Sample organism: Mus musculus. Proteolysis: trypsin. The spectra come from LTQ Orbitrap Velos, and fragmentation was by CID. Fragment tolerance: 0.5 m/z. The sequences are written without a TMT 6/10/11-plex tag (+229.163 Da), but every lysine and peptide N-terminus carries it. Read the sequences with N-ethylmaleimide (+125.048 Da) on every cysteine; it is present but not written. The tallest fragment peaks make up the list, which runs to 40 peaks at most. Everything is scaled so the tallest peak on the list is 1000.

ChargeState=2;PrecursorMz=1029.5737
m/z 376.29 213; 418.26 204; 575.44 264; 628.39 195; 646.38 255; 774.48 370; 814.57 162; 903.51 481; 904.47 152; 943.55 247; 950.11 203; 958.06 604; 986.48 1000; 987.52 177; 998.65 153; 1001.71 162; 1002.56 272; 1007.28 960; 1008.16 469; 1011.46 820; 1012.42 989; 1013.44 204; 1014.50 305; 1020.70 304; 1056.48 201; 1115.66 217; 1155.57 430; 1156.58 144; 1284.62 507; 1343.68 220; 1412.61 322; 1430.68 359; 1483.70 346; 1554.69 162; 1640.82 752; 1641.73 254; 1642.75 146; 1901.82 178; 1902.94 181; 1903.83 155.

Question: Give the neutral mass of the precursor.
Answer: It is 2057.133 Da, since (m/z − 1.00728) × 2 gives that value.

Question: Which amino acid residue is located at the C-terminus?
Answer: Lysine (K)

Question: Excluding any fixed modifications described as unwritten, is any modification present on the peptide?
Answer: Negative.

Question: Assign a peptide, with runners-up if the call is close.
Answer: STPLSCLVEQAAQK (0.99)

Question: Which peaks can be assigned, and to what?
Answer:
1640.82 y_12
1284.62 b_9
903.51 y_6
1155.57 b_8
774.48 y_5
1430.68 y_10
1483.70 b_11
1412.61 b_10
1020.70 precursor-H2O²⁺
1002.56 y_7
575.44 y_3
646.38 y_4
1641.73 y_12 isotope
943.55 b_6
1343.68 y_9
1115.66 y_8
376.29 y_1
418.26 b_2
1056.48 b_7
628.39 b_4
1554.69 b_12
904.47 y_6 isotope
1156.58 b_8 isotope

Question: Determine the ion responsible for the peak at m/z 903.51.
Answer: The m/z 903.51 peak is y_6, meaning the last 6 residues (EQAAQK), charge 1+.

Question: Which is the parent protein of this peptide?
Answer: Zinc finger FYVE domain-containing protein 26 (Zfyve26, Q5DU37), residues 1096 to 1109.